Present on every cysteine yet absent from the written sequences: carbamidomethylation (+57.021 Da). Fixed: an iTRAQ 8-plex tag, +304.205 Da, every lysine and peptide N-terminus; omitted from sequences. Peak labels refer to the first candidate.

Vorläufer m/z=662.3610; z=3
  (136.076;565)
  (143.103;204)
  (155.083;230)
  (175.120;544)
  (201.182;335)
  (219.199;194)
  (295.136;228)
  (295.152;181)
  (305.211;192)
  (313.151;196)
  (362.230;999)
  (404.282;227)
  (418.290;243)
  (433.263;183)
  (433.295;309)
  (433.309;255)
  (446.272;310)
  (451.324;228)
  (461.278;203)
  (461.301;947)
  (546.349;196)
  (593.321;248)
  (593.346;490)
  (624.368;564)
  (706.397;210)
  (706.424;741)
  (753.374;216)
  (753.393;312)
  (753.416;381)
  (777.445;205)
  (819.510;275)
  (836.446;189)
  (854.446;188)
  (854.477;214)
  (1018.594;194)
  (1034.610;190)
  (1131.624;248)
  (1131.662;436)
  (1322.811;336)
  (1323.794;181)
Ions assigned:
* 362.230 = b1
* 461.301 = b2
* 706.424 = y6
* 136.076 = Imm-Y
* 624.368 = b3
* 175.120 = y1
* 593.346 = y5
* 1131.662 = y11
* 753.416 = b4
* 446.272 = y4
* 819.510 = y7
* 433.309 = a2
* 155.083 = internal-PG
* 313.151 = internal-TPGG
* 305.211 = whole tag
* 1034.610 = y10
* 836.446 = b5-H2O
* 854.446 = b5
Assignment: GVYETPGGTILFTAVR, 99%
Mods: only the fixed ones; Error: -16.3 ppm; Explained intensity: 60%; Residues the ladder does not order: G7-T9, T13-V15

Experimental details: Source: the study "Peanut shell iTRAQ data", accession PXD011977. Biological source: Arachis hypogaea. Conditions of this sample: run type: fraction series; material: shell; extract: high-pH reversed-phase peptide fraction; itraq channels: mixed treatment conditions. The proteins were cleaved with trypsin. Analysis was carried out on TripleTOF 5600.